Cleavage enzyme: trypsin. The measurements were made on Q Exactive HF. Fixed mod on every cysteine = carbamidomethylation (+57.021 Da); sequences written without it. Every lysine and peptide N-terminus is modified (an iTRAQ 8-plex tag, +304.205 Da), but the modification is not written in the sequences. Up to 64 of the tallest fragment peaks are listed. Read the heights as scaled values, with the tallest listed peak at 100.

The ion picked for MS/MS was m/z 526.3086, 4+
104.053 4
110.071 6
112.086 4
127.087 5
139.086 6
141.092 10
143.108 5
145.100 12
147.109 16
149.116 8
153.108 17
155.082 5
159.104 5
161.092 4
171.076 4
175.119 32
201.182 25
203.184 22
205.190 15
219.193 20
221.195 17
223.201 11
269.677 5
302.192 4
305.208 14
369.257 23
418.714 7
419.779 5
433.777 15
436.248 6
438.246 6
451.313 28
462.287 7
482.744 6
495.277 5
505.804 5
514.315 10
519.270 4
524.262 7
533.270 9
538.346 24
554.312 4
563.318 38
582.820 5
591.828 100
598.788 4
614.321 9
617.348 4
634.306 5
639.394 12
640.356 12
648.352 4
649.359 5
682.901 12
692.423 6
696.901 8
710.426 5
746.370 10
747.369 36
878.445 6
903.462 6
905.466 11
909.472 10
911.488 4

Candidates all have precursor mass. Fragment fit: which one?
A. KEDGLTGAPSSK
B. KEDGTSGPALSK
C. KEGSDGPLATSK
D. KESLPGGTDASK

The answer is C, KEGSDGPLATSK.

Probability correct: 99%
Ion assignments: y1 (451.313); y2 (538.346); y2++ (269.677); y3 (639.394); y4 (710.426); b1++ (369.257); b2++ (433.777); b3++ (462.287); b4++ (505.804); b5++ (563.318); b6++ (591.828); b7++ (640.356); b8++ (696.901); y4-H2O (692.423); b5-H2O++ (554.312); b6-H2O++ (582.820); whole tag (305.208)